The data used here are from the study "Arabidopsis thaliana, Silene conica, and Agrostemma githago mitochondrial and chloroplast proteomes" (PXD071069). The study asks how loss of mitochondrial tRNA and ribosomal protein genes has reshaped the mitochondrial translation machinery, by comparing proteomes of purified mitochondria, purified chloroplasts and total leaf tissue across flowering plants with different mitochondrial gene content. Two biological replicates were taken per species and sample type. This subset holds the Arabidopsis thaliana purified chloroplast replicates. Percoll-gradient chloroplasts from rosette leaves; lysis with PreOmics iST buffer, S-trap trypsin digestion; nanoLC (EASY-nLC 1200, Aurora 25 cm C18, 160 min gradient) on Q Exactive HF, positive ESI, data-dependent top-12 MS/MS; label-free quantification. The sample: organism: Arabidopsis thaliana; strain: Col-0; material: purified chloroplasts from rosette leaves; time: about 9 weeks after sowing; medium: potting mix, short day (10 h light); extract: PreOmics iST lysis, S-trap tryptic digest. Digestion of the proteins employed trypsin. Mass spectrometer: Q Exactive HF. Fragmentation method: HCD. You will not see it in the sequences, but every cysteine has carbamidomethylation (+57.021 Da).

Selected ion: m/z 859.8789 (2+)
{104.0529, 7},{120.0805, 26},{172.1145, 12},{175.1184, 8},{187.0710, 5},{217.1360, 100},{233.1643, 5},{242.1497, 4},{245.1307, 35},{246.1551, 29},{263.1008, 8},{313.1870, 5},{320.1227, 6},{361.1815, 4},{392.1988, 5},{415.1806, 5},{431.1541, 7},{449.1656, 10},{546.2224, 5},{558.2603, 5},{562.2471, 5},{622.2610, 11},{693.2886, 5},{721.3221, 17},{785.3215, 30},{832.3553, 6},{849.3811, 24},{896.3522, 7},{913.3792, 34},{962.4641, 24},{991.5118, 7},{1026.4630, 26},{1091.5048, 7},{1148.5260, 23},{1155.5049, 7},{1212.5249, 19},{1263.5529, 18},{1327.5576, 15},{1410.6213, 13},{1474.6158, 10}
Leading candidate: MLFDGEIQYNM[+15.9949]DAR (99%)
Modifications: oxidation on M11; Chemical formula: C73H111N19O25S2; Precursor error: -0.4 ppm; Matched intensity: 91%; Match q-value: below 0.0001; Observed mass: 1717.743 Da; Order taken from the database: M1-L2, N10-M11
Peak assignments:
175.1184 → y_1
246.1551 → y_2
361.1815 → y_3
622.2610 → y_5
785.3215 → y_6
913.3792 → y_7
1026.4630 → y_8
1155.5049 → y_9
1212.5249 → y_10
1327.5576 → y_11
1474.6158 → y_12
245.1307 → b_2
392.1988 → b_3
693.2886 → b_6
558.2603 → y_5-CH4SO
721.3221 → y_6-CH4SO
849.3811 → y_7-CH4SO
896.3522 → y_7-NH3
962.4641 → y_8-CH4SO
1091.5048 → y_9-CH4SO
1148.5260 → y_10-CH4SO
1263.5529 → y_11-CH4SO
1410.6213 → y_12-CH4SO
217.1360 → a_2
187.0710 → int(GE)
242.1497 → int(IQ)
263.1008 → int(FD)
320.1227 → int(FDG)
415.1806 → int(DGEI)
449.1656 → int(FDGE)
104.0529 → M immonium
120.0805 → F immonium